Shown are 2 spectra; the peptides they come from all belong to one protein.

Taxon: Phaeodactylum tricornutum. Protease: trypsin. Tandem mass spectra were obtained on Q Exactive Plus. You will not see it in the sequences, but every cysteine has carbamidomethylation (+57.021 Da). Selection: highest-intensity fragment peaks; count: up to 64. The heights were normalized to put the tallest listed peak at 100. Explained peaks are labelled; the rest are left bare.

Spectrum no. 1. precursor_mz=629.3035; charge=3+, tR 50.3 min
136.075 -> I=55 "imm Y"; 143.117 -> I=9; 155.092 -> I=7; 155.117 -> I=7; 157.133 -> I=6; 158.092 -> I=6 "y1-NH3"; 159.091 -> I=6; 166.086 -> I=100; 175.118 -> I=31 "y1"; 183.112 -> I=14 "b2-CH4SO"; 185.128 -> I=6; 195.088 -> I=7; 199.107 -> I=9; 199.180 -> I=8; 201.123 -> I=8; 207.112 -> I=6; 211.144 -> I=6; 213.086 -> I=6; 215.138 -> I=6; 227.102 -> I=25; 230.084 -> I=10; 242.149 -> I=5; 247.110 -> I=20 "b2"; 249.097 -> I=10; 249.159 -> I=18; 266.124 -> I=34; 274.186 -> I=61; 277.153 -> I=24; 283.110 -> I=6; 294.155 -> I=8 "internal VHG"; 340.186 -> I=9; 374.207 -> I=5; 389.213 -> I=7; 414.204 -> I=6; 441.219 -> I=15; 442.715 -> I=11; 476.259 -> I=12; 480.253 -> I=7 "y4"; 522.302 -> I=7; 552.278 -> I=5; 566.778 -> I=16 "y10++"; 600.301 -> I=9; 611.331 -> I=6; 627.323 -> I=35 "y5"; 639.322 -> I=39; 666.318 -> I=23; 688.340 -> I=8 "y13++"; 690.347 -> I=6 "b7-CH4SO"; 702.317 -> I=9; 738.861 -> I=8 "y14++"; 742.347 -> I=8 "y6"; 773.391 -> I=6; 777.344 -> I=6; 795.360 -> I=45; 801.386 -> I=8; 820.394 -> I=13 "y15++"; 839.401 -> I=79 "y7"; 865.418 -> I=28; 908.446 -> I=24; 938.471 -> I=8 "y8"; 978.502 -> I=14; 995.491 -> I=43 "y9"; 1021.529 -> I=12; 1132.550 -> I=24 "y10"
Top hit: VM(ox)YTGSVHGVPDFFASR
P(correct): 99%

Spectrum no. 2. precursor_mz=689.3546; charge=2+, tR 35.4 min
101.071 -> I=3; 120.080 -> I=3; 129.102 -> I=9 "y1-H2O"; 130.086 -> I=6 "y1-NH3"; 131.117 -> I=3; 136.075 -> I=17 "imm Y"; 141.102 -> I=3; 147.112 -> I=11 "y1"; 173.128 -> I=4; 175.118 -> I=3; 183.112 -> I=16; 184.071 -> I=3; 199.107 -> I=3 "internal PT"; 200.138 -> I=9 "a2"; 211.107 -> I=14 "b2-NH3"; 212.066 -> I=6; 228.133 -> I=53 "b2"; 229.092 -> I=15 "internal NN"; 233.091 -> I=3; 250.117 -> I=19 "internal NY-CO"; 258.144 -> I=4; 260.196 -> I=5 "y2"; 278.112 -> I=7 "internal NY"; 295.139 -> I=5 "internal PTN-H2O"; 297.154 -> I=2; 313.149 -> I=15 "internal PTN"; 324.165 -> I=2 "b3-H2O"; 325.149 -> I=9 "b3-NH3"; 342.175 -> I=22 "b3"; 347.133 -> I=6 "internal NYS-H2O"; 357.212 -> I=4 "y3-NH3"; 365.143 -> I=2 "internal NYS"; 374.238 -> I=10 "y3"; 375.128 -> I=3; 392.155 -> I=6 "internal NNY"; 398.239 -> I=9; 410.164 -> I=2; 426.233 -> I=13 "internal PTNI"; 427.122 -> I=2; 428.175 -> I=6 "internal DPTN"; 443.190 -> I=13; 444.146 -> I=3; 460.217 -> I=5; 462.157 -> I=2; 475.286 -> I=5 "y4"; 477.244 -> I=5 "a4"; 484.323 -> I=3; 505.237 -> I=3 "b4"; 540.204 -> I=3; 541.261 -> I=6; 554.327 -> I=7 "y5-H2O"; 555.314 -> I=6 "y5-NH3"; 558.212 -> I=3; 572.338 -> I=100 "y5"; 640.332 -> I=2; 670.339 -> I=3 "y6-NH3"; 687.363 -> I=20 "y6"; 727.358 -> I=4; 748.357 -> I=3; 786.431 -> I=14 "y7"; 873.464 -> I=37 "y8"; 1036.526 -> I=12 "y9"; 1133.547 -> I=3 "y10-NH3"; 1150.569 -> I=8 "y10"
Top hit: LNNYSVDPTNIK
P(correct): 99%

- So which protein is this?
  ABC transporter domain-containing protein (PTTT1_LOCUS159, A0A8J9TC08).

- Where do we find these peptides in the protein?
  LNNYSVDPTNIK (60-71), VMYTGSVHGVPDFFASR (219-235).

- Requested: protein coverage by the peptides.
  29 of 498 residues (6%).